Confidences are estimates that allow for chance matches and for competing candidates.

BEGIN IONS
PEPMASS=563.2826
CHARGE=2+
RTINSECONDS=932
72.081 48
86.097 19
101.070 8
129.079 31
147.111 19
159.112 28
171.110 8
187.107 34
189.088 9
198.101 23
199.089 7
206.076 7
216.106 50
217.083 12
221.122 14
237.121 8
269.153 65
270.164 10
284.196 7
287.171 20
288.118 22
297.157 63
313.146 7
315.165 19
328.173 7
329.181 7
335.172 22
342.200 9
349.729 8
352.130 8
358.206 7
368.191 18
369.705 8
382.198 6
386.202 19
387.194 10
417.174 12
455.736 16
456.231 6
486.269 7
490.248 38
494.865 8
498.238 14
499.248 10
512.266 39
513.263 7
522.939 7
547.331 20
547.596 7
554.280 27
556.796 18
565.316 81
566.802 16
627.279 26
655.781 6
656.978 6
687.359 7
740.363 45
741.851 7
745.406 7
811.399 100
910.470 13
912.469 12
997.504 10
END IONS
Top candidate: AGSVALEYGMK - 99%
PTMs: none
Chemical formula: C49H80N12O16S
Explained intensity: 51%
Bonds covered: 8 of 10
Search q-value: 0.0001
Neutral mass: 1124.551 Da
Order taken from the database: A1-G2, G9-M10
Peak annotations: 72.081 [imm V] | 86.097 [imm L/I] | 101.070 [a_2] | 147.111 [y_1] | 159.112 [internal SV-CO] | 187.107 [internal SV] | 284.196 [internal VAL] | 287.171 [a_4] | 297.157 [b_4-H2O] | 315.165 [b_4] | 335.172 [y_3] | 352.130 [internal YGM] | 358.206 [a_5] | 368.191 [b_5-H2O] | 386.202 [b_5] | 455.736 [y_8(2+)] | 490.248 [y_9-H2O(2+)] | 498.238 [y_4] | 499.248 [y_9(2+)] | 554.280 [p-H2O(2+)] | 627.279 [y_5] | 740.363 [y_6] | 811.399 [y_7] | 910.470 [y_8] | 997.504 [y_9]

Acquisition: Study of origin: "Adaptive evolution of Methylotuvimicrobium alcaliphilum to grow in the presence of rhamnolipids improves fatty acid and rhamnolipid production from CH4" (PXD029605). The analysed material came from Methylotuvimicrobium alcaliphilum 20Z. Experimental condition: material: cells; medium: Pi medium with methane. The enzyme used for digestion was trypsin. Spectra from 6550 iFunnel Q-TOF LC/MS.